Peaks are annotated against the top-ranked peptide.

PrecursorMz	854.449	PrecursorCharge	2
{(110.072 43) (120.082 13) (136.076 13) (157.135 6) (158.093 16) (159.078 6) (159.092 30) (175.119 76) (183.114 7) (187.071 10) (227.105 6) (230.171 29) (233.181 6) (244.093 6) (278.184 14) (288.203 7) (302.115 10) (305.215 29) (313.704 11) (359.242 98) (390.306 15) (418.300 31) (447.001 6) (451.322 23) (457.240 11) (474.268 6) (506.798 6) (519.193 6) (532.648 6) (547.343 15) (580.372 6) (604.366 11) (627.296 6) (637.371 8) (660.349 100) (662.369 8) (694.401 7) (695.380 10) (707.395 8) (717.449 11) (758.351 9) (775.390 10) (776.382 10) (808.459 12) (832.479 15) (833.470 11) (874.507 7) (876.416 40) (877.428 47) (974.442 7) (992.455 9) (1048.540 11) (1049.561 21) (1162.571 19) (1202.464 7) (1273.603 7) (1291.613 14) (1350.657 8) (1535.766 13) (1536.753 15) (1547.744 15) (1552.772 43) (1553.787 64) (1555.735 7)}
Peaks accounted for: 175.119 -> y1 +R, 288.203 -> y2 +L, 359.242 -> y3 +A, 474.268 -> y4 +D, 660.349 -> y5 +W, 876.416 -> y7 +TD, 418.300 -> b1 +[TMTpro]-L, 547.343 -> b2 +E, 604.366 -> b3 +G, 717.449 -> b4 +L, 832.479 -> b5 +D, 158.093 -> y1-NH3, 457.240 -> y4-NH3, 758.351 -> y6-NH3, 390.306 -> a1, 159.078 -> internal EG-CO, 187.071 -> internal EG, 302.115 -> internal DW, 159.092 -> W immonium, 305.215 -> tag ion
Top candidate: [TMTpro]-LEGLDTDWDALR
Certainty: high
Other contenders: n/a
Modifications: a TMTpro tag on the N-terminus | Formula: C69[13C]7H119N17[15N]2O25 | Calculated mass: 1706.8800 Da | Explained intensity: 47% | Cleavages seen: 10 of 11 | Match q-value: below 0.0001 | Source protein: Spectrin beta chain, erythrocytic (Sptb, P15508) | Residues: 1135-1146 | Taxon: Mus musculus | Stretches of unproven order: T6-D7

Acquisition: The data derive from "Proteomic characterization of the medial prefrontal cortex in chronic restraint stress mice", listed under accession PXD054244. The sample was prepared from Mus musculus. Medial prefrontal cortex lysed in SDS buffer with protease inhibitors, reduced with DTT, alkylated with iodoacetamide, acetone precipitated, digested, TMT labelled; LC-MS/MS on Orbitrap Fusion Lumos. The enzyme used for digestion was trypsin. Instrument = Orbitrap Fusion Lumos.